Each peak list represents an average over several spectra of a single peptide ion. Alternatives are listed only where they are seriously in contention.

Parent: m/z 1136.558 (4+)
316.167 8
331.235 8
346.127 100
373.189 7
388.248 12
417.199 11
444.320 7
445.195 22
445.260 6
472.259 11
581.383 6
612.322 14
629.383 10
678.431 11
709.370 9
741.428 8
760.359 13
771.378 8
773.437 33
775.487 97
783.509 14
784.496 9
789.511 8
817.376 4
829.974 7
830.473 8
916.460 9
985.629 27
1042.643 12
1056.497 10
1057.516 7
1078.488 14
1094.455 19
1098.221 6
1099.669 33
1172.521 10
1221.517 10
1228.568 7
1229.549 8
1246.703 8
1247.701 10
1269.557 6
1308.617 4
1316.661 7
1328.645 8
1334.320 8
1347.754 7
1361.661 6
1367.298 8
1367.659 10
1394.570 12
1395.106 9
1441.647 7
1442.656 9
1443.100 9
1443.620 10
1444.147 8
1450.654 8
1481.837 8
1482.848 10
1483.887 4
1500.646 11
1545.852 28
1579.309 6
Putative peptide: SEEVPAVGIVPPPPILS[Phospho]DTSDSTAS[Phospho]AAEGLPAPMGGPLPPHLALK 0.15 / SEEVPAVGIVPPPPILSDTS[Phospho]DSTAS[Phospho]AAEGLPAPMGGPLPPHLALK 0.10 / SEEVPAVGIVPPPPILSDTSDS[Phospho]TAS[Phospho]AAEGLPAPMGGPLPPHLALK 0.10 / SEEVPAVGIVPPPPILS[Phospho]DTSDS[Phospho]TASAAEGLPAPMGGPLPPHLALK 0.10
Identified fragments (first sequence): [(331.235, "y3+"), (346.127, "b3+"), (388.248, "y7++"), (417.199, "a4+"), (444.320, "y4+"), (445.195, "b4+"), (445.260, "internal LPPH"), (581.383, "y5+"), (629.383, "internal PPHLAL"), (678.431, "y6+"), (775.487, "y7+"), (985.629, "y9+"), (1042.643, "y10+"), (1099.669, "y11+"), (1482.848, "b15+")]

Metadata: The specimen is from Mus musculus. Fragmentation: HCD.